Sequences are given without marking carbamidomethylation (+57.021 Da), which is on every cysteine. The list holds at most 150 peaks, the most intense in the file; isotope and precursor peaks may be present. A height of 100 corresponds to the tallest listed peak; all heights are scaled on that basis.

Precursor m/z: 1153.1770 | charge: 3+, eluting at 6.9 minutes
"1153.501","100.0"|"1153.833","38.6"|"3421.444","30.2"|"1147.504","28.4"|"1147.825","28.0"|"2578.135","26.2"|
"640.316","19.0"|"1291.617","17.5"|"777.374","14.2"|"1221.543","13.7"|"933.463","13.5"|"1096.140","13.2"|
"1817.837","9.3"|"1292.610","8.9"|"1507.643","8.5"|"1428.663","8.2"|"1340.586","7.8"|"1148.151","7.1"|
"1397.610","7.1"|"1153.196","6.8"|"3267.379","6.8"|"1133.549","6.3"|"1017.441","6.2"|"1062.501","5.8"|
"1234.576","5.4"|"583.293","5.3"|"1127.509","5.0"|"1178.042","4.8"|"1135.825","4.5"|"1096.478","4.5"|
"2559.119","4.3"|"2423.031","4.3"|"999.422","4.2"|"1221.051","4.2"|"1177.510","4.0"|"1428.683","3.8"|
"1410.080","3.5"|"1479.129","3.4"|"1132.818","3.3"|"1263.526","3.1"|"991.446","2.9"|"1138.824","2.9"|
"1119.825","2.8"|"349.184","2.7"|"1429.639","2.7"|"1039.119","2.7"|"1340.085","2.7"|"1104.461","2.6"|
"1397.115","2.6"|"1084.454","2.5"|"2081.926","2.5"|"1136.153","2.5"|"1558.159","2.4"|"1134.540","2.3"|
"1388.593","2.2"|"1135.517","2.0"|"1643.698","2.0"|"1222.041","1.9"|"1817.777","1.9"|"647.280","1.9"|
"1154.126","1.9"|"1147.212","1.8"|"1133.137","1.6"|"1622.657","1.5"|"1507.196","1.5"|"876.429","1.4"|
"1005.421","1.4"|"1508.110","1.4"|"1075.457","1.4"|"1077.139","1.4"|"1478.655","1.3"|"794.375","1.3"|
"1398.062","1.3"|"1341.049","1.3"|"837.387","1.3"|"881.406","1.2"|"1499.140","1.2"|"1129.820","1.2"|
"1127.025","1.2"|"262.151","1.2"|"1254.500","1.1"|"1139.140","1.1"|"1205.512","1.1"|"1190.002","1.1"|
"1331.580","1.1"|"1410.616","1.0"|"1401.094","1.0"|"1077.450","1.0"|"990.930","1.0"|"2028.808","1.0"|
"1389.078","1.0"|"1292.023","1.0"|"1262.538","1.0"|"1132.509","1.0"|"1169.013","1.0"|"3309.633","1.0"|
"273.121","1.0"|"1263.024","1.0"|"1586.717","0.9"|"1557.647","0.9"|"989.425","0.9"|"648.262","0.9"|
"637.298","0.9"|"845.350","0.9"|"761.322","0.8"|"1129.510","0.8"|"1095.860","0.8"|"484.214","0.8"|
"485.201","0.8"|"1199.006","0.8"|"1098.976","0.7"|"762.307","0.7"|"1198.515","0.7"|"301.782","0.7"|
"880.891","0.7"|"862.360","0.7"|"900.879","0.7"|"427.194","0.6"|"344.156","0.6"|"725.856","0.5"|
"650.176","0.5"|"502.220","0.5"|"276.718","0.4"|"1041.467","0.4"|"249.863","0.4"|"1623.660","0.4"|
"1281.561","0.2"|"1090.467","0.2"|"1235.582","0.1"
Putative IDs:
- TAGNTGYNTHSTGNTYGSSGTHGTAEGVHGPHSSR: confident
Mods: none; Formula: C140H209N49O55; Matched intensity: 43%; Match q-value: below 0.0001; Protein: Uncharacterized protein (SMACR_08340, A0A8S8ZIX7)
Fragment annotation: y2 = 262.15, y3 = 349.18, y5 = 583.29, y6 = 640.32, y7 = 777.37, y8 = 876.43, y9 = 933.46, y10 = 1062.50, y11 = 1133.55, y12 = 1234.58, y13 = 1291.62, y14 = 1428.66, y16 = 1586.72, y17^2 = 837.39, y18^2 = 880.89, y19 = 1817.84, y20^2 = 990.93, y21 = 2081.93, y21^2 = 1041.47, y23^2 = 1127.03, y24^2 = 1177.51, y25^2 = 1221.05, y26 = 2578.14, y27^2 = 1340.09, y28^2 = 1397.12, y29^2 = 1478.66, b4 = 344.16, b6 = 502.22, b10 = 1017.44, b11 = 1104.46, b12 = 1205.51, b13 = 1262.54, b25^2 = 1198.52, b26^2 = 1263.02, b28^2 = 1341.05, y13-H2O^2 = 637.30, y24-NH3^2 = 1169.01, y25-H2O = 2423.03, y27-NH3^2 = 1331.58, y28-NH3^2 = 1388.59, y33-H2O = 3267.38, b5-H2O = 427.19, b6-H2O = 484.21, b6-NH3 = 485.20, b7-H2O = 647.28, b7-NH3 = 648.26, b8-H2O = 761.32, b8-NH3 = 762.31, b9-H2O = 862.36, b10-H2O = 999.42, b16-H2O = 1622.66, b22-NH3^2 = 1075.46, b25-NH3^2 = 1190.00, b26-NH3^2 = 1254.50, b29-NH3^2 = 1401.09, prec-NH3^3 = 1147.50, int GNT = 273.12, y12 13C = 1235.58, y13 13C = 1292.61, y27^2 13C = 1340.59, y28^2 13C = 1397.61, b16-H2O 13C = 1623.66

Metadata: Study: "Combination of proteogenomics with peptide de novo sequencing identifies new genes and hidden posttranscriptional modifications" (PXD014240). Biological source: Sordaria macrospora. Cleaved with trypsin.